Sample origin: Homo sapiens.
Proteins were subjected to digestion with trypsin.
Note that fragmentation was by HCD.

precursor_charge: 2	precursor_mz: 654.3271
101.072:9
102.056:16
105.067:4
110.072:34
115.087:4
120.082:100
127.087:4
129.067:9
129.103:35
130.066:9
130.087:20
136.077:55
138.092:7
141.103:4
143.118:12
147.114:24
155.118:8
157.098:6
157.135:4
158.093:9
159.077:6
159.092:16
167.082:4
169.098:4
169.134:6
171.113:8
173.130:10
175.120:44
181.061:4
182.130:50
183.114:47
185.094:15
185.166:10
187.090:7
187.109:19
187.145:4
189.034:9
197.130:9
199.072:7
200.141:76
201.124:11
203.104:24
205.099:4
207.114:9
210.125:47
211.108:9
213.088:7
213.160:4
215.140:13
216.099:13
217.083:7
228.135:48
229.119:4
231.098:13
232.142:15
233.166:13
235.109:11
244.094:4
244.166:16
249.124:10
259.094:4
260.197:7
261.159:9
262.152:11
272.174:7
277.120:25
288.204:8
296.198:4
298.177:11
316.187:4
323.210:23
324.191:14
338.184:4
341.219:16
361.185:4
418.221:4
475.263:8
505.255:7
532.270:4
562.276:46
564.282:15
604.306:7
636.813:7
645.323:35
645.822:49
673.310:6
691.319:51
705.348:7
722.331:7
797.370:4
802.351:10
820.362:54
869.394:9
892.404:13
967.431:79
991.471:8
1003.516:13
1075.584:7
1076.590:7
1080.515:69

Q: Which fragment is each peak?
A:
y1	175.12
y2	232.14
y3	418.22
y4	505.26
y5	562.28
y6	691.32
y7	820.36
y8	967.43
y9	1080.52
b2	228.14
b3	341.22
y1-17	158.09
y6-18	673.31
y7-18	802.35
b2-18	210.13
b2-17	211.11
b3-18	323.21
b3-17	324.19
a1	101.07
a2	200.14
precursor-18^2	645.32
int(VI-28)	185.17
int(VI)	213.16
int(EE-28)	231.10
int(IF-28)	233.17
int(FE-28)	249.12
int(EE)	259.09
int(IF)	261.16
int(FE)	277.12
imm(E)	102.06
imm(F)	120.08
imm(W)	159.09
precursor-18^2 13C	645.82

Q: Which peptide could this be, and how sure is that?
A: QVIFEEGSWGR
Match confidence: 0.99

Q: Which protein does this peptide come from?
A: Diacylglycerol O-acyltransferase 2 (DGAT2, Q96PD7), residues 287 to 297.

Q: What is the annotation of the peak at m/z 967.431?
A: m/z 967.431 is labelled y8, which refers to the last 8 residues (FEEGSWGR), charge 1+.

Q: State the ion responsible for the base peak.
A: That peak, m/z 120.082, is imm(F): the immonium ion of phenylalanine.